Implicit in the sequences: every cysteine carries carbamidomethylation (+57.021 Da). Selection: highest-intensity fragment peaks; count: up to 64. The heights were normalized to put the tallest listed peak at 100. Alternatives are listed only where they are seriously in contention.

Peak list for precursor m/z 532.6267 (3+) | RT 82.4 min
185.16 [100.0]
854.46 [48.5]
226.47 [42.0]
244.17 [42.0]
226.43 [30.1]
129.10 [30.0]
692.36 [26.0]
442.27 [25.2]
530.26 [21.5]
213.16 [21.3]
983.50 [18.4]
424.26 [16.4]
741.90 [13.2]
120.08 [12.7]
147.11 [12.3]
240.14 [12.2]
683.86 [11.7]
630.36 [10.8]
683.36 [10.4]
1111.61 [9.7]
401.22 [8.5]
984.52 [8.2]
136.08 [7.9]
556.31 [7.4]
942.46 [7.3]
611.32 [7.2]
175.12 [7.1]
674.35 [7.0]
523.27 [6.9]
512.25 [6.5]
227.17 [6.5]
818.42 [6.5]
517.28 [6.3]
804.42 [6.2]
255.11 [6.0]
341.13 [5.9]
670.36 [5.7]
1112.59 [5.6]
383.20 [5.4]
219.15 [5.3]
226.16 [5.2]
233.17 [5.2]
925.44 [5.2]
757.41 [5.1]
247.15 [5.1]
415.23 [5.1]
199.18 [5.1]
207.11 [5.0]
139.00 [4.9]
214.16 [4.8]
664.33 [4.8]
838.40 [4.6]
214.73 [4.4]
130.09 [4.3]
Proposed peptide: LVGSQKEPSEVPTPK
P(correct): 99%
Neutral mass: 1594.858 Da
Annotation: 185.16 [a2], 854.46 [y8], 244.17 [y2], 129.10 [y1-H2O], 692.36 [y13(2+)], 442.27 [y4], 213.16 [b2], 983.50 [y9], 424.26 [y4-H2O], 741.90 [y14(2+)], 147.11 [y1], 683.86 [y13-NH3(2+)], 683.36 [y13-H2O(2+)], 1111.61 [y10], 401.22 [int GSQK], 556.31 [y10(2+)], 611.32 [y11-H2O(2+)], 226.16 [y2-H2O], 757.41 [y7], 214.16 [b2 13C], 130.09 [y1-NH3]

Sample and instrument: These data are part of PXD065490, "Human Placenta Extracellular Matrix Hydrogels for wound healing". Sample organism: Homo sapiens. Sample conditions: material: decellularized placental extracellular matrix. Peptides were produced with trypsin as the protease. The spectra were recorded on Orbitrap Exploris 480.